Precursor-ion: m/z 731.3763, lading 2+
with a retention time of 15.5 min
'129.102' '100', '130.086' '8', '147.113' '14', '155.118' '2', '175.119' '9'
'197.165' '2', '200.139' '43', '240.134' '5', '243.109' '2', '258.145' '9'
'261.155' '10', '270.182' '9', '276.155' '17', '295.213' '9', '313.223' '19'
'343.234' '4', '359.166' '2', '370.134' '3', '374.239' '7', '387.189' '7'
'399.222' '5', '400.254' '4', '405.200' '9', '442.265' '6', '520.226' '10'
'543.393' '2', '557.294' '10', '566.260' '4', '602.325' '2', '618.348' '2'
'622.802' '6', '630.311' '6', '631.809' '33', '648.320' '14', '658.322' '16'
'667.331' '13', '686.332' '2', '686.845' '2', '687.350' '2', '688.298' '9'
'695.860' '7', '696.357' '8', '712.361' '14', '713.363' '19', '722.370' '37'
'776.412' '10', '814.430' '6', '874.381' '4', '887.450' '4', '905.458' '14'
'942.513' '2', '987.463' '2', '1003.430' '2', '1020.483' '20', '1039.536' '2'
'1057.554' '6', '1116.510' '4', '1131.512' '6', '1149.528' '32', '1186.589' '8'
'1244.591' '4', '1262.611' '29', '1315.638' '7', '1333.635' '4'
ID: AKIEDEKKDEEK [very strong]
Modified residues: none
Molecular formula: C61H104N16O25
Calculated monoisotopic mass: 1460.7359 Da
Precursor mass error: +1.5 ppm
Matched intensity: 79%
From protein: Nucleosome assembly protein 1-like 1 (NAP1L1, P55209)
Taxon: Homo sapiens
Neutral mass: 1460.738 Da
Order taken from the database: none
Annotated peaks:
y1-18: 129.102
y1-17: 130.086
y1: 147.113
b2: 200.139
y2-18: 258.145
y2: 276.155
b3-18: 295.213
b3: 313.223
y3-18: 387.189
y3: 405.200
b4: 442.265
y4: 520.226
b5: 557.294
y9-18^2+: 566.260
y10-18^2+: 622.802
y5-18: 630.311
y10^2+: 631.809
y5: 648.320
b11^2+: 658.322
b6: 686.332
y11-18^2+: 686.845
y11-17^2+: 687.350
y11^2+: 695.860
y11^2+ iso1: 696.357
precursor-18^2+: 722.370
y6: 776.412
b7: 814.430
y7-18: 887.450
y7: 905.458
y8: 1020.483
b9-18: 1039.536
b9: 1057.554
y9-18: 1131.512
y9: 1149.528
b10: 1186.589
y10-18: 1244.591
y10: 1262.611
b11: 1315.638

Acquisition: The sample analysed here came from Homo sapiens. The enzyme used for digestion was trypsin. Precursors were fragmented using HCD.